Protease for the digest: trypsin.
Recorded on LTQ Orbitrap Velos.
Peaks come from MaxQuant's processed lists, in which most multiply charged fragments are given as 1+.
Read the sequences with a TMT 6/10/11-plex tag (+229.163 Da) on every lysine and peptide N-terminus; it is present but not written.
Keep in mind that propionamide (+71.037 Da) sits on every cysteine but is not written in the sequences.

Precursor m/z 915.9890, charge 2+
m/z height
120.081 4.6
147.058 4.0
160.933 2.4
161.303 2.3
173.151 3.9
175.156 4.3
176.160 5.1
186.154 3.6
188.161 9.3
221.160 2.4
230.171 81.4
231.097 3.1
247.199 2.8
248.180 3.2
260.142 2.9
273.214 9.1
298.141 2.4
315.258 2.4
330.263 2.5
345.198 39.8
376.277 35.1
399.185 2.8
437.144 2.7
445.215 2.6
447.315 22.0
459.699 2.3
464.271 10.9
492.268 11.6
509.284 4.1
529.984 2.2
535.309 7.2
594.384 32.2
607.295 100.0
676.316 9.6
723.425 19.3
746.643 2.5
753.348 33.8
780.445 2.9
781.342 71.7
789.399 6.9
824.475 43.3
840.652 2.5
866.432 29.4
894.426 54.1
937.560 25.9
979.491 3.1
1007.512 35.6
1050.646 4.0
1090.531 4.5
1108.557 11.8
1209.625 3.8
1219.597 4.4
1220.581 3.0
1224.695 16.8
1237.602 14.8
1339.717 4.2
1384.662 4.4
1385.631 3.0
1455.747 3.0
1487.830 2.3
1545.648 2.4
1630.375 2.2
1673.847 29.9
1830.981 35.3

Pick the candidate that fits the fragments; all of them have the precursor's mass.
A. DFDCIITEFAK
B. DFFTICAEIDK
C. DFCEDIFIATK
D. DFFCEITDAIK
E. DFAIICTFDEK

DFDCIITEFAK, choice A. b and y ions matched to peaks: 18 for A, 4 for B, 4 for C, 4 for D and 4 for E.

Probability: 99%
Fragment annotation: {"b_3+": 607.295, "whole tag": 230.171, "b_4+": 781.342, "b_5+": 894.426, "y_5+": 824.475, "b_1+": 345.198, "b_6+": 1007.512, "precursor+": 1830.981, "y_1+": 376.277, "a_4+": 753.348, "y_3+": 594.384, "a_5+": 866.432, "y_6+": 937.560, "y_2+": 447.315, "y_4+": 723.425, "y_8+": 1224.695, "b_8+": 1237.602, "b_7+": 1108.557, "b_2+": 492.268, "a_2+": 464.271, "immonium F": 120.081, "b_8-H2O+": 1219.597, "b_9+": 1384.662, "y_9+": 1339.717, "y_7+": 1050.646, "int(TE)": 231.097}